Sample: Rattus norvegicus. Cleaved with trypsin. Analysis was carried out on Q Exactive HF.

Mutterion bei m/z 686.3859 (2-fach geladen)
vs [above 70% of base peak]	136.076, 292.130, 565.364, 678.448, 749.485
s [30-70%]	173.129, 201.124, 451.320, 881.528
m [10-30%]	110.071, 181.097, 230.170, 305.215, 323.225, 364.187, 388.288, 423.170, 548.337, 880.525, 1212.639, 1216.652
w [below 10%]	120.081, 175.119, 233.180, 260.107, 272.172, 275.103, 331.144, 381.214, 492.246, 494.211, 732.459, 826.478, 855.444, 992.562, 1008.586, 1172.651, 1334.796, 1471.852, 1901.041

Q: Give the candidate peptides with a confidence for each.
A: TVYQMALNK(tmtpro)
Chance of being right: 0.99
Alternative assignments: none

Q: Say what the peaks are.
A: 451.320 -> y1 | 565.364 -> y2 | 678.448 -> y3 | 749.485 -> y4 | 880.525 -> y5 | 1008.586 -> y6 | 201.124 -> b2 | 364.187 -> b3 | 492.246 -> b4 | 548.337 -> y2-NH3 | 732.459 -> y4-NH3 | 173.129 -> a2 | 260.107 -> internal QM | 292.130 -> internal YQ | 331.144 -> internal QMA | 423.170 -> internal YQM | 494.211 -> internal YQMA | 136.076 -> imm Y | 305.215 -> intact tag

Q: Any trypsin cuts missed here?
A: None were missed.

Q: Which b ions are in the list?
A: b2, b3 and b4.

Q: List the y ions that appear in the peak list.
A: y1, y2, y3, y4, y5 and y6.

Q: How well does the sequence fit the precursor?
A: The computed m/z is 686.3849; the error is therefore +1.4 ppm.